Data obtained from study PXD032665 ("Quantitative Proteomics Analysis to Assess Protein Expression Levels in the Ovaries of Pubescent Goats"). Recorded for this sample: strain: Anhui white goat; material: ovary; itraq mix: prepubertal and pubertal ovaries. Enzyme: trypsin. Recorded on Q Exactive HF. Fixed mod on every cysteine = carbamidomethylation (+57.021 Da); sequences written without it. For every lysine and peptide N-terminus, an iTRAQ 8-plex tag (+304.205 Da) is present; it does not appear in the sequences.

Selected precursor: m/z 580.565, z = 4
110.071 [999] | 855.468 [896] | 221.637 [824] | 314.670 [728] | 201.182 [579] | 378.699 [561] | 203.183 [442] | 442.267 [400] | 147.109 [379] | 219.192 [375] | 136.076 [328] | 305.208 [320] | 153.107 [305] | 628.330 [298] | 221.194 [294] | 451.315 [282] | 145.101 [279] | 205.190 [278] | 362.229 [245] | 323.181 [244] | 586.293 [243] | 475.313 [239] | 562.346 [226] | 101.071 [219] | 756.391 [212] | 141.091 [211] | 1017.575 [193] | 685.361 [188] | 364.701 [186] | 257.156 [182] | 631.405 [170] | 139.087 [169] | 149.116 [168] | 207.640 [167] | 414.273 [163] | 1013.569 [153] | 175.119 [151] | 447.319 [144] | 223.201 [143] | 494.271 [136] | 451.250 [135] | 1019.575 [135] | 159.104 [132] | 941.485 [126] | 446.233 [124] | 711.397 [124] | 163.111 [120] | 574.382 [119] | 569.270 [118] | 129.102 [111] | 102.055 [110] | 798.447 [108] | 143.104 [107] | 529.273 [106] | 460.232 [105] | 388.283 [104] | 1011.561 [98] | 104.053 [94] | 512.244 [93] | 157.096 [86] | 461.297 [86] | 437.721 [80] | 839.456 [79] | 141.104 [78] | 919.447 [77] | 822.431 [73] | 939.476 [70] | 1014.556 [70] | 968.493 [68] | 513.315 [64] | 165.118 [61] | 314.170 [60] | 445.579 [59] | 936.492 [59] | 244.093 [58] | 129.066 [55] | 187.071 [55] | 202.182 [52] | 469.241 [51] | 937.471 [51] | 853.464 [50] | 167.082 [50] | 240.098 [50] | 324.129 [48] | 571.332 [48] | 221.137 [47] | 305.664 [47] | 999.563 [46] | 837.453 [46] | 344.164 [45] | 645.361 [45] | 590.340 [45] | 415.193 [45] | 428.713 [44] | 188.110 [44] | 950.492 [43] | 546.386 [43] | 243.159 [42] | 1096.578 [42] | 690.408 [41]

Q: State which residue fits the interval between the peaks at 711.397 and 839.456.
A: Spacing 128.059 -> glutamine (Q), residue mass 128.059.

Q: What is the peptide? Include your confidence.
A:
  HADQYKEQMEK 99%

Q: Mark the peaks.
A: immonium Q = 101.071, immonium E = 102.055, immonium M = 104.053, immonium H = 110.071, immonium Y = 136.076, b1^2 = 221.637, b2^2 = 257.156, cleaved tag = 305.208, b3-H2O^2 = 305.664, b3^2 = 314.670, b4^2 = 378.699, a1 = 414.273, b1 = 442.267, b6^3 = 451.250, y1 = 451.315, b5^2 = 460.232, b7^3 = 494.271, y2-H2O = 562.346, b3 = 628.330, internal-KEQ = 690.408, y3 = 711.397, b4 = 756.391, y4-NH3 = 822.431, y8-H2O^2 = 837.453, y4 = 839.456, internal-QYKE = 853.464, b5 = 919.447, y5-H2O = 950.492, y5 = 968.493

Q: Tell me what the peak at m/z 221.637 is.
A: The ion b1^2 accounts for m/z 221.637: the first residue (H), charge 2+.

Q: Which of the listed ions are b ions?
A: b1, b2, b3, b4, b5, b6 and b7.

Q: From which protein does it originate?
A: Myosin-10 (MYH10, A0A452F6C9), residues 1863 to 1873 (shared; other genes: 3).